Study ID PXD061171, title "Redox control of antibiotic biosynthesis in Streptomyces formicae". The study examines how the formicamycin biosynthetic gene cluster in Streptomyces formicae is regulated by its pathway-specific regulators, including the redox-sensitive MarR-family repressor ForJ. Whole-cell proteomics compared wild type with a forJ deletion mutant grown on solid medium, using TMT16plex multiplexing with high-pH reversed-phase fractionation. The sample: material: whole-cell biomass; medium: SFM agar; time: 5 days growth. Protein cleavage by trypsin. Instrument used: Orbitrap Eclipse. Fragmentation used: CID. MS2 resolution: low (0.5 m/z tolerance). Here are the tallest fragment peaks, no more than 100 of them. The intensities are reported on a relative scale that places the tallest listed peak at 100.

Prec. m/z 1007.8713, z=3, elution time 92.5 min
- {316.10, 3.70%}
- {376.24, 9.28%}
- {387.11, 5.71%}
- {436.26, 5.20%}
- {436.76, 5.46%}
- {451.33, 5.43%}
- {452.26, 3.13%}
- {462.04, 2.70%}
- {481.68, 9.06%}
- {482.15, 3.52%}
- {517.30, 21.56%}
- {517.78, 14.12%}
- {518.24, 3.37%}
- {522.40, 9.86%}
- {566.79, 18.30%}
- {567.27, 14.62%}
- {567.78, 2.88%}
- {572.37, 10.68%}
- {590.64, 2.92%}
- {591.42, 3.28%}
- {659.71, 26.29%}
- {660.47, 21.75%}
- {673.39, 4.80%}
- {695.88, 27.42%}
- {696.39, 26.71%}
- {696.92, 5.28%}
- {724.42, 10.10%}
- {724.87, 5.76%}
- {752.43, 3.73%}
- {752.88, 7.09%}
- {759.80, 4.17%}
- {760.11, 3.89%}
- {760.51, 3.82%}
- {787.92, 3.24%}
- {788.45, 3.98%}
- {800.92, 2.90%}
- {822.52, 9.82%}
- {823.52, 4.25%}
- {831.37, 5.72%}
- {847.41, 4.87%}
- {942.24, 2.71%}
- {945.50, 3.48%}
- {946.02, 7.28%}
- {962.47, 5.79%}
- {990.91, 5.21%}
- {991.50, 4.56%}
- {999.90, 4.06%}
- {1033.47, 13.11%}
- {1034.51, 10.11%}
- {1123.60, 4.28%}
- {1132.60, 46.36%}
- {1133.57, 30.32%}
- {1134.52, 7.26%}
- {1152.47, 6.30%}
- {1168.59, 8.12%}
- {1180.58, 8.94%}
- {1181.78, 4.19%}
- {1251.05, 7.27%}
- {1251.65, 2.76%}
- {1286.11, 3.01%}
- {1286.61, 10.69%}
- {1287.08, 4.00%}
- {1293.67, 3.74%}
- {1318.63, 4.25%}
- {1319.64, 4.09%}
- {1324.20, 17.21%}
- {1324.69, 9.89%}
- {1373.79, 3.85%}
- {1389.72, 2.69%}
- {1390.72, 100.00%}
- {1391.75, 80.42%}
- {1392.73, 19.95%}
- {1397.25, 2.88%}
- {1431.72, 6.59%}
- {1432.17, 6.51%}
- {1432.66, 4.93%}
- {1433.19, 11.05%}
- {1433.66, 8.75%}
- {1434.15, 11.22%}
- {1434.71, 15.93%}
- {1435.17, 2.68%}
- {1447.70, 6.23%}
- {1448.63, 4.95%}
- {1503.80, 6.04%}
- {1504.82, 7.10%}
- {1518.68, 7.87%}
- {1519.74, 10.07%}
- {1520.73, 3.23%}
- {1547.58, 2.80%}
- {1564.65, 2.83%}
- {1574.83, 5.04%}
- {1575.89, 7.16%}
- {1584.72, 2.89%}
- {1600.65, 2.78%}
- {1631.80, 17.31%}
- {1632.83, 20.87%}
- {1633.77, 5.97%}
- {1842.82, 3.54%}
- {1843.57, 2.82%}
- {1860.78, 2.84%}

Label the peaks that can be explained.
451.33 (y1), 522.40 (y2), 822.52 (y4), 1123.60 (y7), 1180.58 (y8), 1293.67 (y9), 1390.72 (y10), 695.88 (y10²⁺), 1503.80 (y11), 752.43 (y11²⁺), 1574.83 (y12), 787.92 (y12²⁺), 945.50 (y14²⁺), 376.24 (b1), 572.37 (b3), 673.39 (b4), 962.47 (b6), 481.68 (b6²⁺), 1033.47 (b7), 517.30 (b7²⁺), 1132.60 (b8), 566.79 (b8²⁺), 1318.63 (b9), 1447.70 (b10), 1518.68 (b11), 1631.80 (b12), 1286.61 (b21²⁺), 1373.79 (y10-NH3), 724.42 (b10²⁺ or y17-H2O³⁺), 823.52 (y4 iso1), 1034.51 (b7 iso1), 1133.57 (b8 iso1), 1181.78 (y8 iso1), 1319.64 (b9 iso1), 1391.75 (y10 iso1), 1448.63 (b10 iso1), 1632.83 (b12 iso1)

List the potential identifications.
[TMTpro]-APVTC[Carbamidomethyl]EAVWEALPLGSDVYHAK[TMTpro]
Est. probability: 99%
Lower-ranked matches: none

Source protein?
DUF3830 domain-containing protein (KY5_2971c, A0A291Q8F8), residues 26 to 47.

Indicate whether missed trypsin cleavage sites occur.
There are none.